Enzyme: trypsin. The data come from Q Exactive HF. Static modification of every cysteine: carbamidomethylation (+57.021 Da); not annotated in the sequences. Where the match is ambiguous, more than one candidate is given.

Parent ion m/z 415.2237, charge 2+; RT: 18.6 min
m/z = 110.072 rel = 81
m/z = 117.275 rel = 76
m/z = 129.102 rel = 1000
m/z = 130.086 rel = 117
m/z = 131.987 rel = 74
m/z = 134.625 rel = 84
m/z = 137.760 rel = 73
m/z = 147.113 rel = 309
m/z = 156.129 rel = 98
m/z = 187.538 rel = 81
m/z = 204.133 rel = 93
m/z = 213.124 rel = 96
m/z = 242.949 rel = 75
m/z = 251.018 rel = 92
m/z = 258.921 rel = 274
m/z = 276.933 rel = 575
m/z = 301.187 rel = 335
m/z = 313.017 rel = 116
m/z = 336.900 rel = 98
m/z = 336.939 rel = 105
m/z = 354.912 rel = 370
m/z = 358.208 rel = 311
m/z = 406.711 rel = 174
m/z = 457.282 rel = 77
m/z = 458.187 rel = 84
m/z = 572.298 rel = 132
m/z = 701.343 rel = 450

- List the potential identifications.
  KEDVGPGK (confidence 99%)

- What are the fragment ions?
  y1-H2O 129.102, y7 701.343, y3 301.187, y4 358.208, y1 147.113, prec-NH3^2+ 406.711, y6 572.298, y1-NH3 130.086, y2 204.133, y5 457.282

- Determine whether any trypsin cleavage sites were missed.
  The enzyme failed to cut after K1, giving a count of 1.

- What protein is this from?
  Aldo-keto reductase family 1 member A1 (AKR1A1, P14550), residues 61 to 68.

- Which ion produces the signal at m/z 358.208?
  The peak at m/z 358.208 is assigned to y4, which represents the last 4 residues (GPGK), charge 1+.